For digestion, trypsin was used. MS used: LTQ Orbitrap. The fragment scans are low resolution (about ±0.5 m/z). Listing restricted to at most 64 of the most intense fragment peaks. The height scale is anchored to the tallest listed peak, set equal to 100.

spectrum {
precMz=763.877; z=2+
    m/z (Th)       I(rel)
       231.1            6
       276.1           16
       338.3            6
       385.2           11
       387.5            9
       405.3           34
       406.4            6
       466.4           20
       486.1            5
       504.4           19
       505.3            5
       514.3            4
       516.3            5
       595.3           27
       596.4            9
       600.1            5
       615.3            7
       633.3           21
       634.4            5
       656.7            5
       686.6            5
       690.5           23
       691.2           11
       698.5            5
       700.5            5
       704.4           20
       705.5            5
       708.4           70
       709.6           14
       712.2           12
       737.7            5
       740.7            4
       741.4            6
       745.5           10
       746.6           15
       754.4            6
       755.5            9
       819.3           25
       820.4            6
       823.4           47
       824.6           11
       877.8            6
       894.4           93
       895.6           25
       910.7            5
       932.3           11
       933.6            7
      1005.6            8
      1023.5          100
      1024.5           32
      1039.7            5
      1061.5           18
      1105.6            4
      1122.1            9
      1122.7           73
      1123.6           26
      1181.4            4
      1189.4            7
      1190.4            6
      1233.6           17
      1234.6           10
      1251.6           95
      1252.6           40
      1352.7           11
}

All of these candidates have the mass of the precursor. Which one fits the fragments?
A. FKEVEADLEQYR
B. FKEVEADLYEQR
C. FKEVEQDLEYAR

A.

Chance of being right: 99%
Fragment assignments:
| m/z | ion |
|---|---|
| 276.1 | b_2 |
| 338.3 | y_2 |
| 405.3 | b_3 |
| 406.4 | b_3 isotope |
| 466.4 | y_3 |
| 486.1 | b_4-18 |
| 504.4 | b_4 |
| 505.3 | b_4 isotope |
| 595.3 | y_4 |
| 596.4 | y_4 isotope |
| 615.3 | b_5-18 |
| 633.3 | b_5 |
| 634.4 | b_5 isotope |
| 686.6 | b_6-18 |
| 690.5 | y_11^2 or y_5-18 |
| 704.4 | b_6 |
| 705.5 | b_6 isotope |
| 708.4 | y_5 |
| 709.6 | y_5 isotope |
| 819.3 | b_7 |
| 820.4 | b_7 isotope |
| 823.4 | y_6 |
| 824.6 | y_6 isotope |
| 894.4 | y_7 |
| 895.6 | y_7 isotope |
| 932.3 | b_8 |
| 1005.6 | y_8-18 |
| 1023.5 | y_8 |
| 1024.5 | y_8 isotope |
| 1061.5 | b_9 |
| 1105.6 | y_9-17 |
| 1122.7 | y_9 |
| 1123.6 | y_9 isotope |
| 1189.4 | b_10 |
| 1190.4 | b_10 isotope |
| 1233.6 | y_10-18 |
| 1234.6 | y_10-18 isotope |
| 1251.6 | y_10 |
| 1252.6 | y_10 isotope |
| 1352.7 | b_11 |